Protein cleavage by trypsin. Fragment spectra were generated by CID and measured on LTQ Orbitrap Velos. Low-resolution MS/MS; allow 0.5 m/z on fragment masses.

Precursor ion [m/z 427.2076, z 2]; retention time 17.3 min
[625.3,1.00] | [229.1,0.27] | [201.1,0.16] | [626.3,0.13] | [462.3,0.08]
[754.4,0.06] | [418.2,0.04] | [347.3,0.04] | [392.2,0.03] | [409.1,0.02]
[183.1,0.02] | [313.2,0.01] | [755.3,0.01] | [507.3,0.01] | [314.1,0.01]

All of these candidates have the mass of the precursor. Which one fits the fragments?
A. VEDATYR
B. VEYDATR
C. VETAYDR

Answer: B

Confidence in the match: almost certain, 99%
Fragment assignments:
347.3	y3
462.3	y4
625.3	y5
754.4	y6
229.1	b2
392.2	b3
507.3	b4
201.1	a2
418.2	parent-H2O²⁺
626.3	y5 M+1
755.3	y6 M+1